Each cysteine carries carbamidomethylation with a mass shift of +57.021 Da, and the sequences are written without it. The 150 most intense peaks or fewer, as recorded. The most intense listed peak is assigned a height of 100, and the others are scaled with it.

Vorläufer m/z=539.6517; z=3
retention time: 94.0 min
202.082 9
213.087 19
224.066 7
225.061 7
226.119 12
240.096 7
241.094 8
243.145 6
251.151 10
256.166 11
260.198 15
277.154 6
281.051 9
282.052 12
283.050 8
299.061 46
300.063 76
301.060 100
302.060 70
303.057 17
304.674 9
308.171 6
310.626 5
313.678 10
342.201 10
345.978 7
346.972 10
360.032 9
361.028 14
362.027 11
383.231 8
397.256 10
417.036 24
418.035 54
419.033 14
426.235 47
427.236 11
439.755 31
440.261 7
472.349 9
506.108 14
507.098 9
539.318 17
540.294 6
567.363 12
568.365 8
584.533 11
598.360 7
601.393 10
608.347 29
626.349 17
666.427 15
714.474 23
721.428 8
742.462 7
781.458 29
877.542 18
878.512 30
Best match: PQK(lac)ISIPDVGLHLK, 0.90
Formula: C74H125N19O21; Monoisotopic mass: 1615.9297 Da; Error: +2.2 ppm; Source protein: Neuroblast differentiation-associated protein AHNAK (AHNAK, Q09666); Residues: 1448-1461; Taxon: Homo sapiens
Identified fragments: b2 (226.119), y2 (260.198), b5-H2O++ (304.674), internal GLH (308.171), b5++ (313.678), y3 (397.256), b3 (426.235), b3 M+1 (427.236), y8++ (439.755), y8++ M+1 (440.261), y5 (567.363), y5 M+1 (568.365), a5 (598.360), b5-H2O (608.347), b5 (626.349), y6 (666.427), b6-H2O (721.428), y7 (781.458), y8 (878.512)

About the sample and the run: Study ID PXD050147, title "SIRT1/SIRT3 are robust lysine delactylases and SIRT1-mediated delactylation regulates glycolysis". Sample from Homo sapiens. Sample details: strain: HepG2; material: cells; health: hepatoblastoma; genotype: SIRT1 knockout; extract: lysine lactylation peptide enrichment (pan anti-Kla). The peptides result from digestion with trypsin. Spectra from Q Exactive HF, fragmentation method HCD.